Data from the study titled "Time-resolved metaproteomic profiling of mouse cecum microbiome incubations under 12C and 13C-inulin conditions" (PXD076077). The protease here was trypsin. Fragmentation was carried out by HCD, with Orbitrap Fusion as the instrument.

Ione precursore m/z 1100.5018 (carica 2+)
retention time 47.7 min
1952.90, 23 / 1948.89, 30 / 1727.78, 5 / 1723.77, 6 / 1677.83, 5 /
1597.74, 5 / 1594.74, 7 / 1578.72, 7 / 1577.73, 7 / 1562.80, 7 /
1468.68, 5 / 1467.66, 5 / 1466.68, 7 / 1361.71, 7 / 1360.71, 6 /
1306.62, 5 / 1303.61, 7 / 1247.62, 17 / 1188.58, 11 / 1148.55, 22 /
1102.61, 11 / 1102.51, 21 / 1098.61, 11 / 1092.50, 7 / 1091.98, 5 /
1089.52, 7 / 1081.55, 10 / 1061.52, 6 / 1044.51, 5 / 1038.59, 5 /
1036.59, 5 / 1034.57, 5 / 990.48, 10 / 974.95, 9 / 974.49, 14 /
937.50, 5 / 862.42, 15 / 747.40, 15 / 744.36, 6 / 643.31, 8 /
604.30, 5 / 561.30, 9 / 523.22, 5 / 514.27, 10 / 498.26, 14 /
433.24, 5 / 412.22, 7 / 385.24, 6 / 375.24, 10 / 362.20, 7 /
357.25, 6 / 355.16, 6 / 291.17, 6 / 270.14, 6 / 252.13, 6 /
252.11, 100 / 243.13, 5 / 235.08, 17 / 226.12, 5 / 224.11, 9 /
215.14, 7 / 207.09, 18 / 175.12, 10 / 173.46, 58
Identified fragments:
m/z 252.11: b2+
m/z 1948.89: y16+
m/z 235.08: b2-NH3+
m/z 974.49: y8+
m/z 1188.58: y10+
m/z 375.24: y3+
m/z 175.12: y1+
m/z 224.11: a2+
m/z 974.95: y16++
m/z 643.31: y11-H2O++
m/z 1466.68: y12+
m/z 1303.61: y11+
m/z 1594.74: y13+
m/z 1089.52: y9+
m/z 355.16: PQE internal
m/z 1723.77: y14+
m/z 604.30: y5+
m/z 1467.66: b12+
m/z 1091.98: precursor-NH3++
Interpretation: HNPQEQYDVDQLENDLSR, probability 99%
Cleavages seen: 12 of 17
Neutral mass: 2198.989 Da